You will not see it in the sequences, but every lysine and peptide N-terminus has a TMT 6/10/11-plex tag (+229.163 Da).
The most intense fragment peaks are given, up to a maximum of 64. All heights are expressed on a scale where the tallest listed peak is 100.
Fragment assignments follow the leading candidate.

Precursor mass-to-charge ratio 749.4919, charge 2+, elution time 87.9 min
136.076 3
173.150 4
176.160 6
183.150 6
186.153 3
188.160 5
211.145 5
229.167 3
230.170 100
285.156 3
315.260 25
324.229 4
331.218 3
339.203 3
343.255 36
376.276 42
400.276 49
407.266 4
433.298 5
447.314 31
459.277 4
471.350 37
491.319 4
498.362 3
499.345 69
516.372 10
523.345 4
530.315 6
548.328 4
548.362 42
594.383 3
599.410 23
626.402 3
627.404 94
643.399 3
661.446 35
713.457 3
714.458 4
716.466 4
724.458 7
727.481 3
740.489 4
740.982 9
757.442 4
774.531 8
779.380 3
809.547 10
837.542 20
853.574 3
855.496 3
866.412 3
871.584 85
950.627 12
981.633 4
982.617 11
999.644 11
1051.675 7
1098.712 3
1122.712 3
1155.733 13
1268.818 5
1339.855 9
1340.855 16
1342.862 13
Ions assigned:
ion	m/z
y1 +K	376.276
y2 +A	447.314
y3 +T	548.362
y4 +L	661.446
y5 +I	774.531
y6 +P	871.584
y7 +Q	999.644
y8 +V	1098.712
y9 +G	1155.733
b1 +L	343.255
b2 +G	400.276
b3 +V	499.345
b4 +Q	627.404
b5 +P	724.458
b6 +I	837.542
b7 +L	950.627
b8 +T	1051.675
b9 +A	1122.712
y6-H2O	853.574
y7-H2O	981.633
y7-NH3	982.617
y7-H2O^2+	491.319
a1	315.260
a3	471.350
a4	599.410
a6	809.547
precursor-H2O^2+	740.489
precursor-NH3^2+	740.982
internal PI-CO	183.150
internal PI	211.145
internal GVQ	285.156
internal PIL	324.229
internal QPI	339.203
whole tag	230.170
Possible identities:
- LGVQPILTAK	confident, 99%
Precursor error: -0.2 ppm; Intensity explained: 85%; Cleavages seen: 9 of 9; Species: Drosophila melanogaster

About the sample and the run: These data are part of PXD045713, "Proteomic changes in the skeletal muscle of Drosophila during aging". Sample from Drosophila melanogaster. Sample conditions: run type: fraction series; strain: w1118; material: thorax (skeletal muscle), male; mixed conditions: age 1 week and 8 weeks; fraction: 13. Proteins were subjected to digestion with trypsin. Spectra were recorded on Orbitrap Fusion using HCD fragmentation.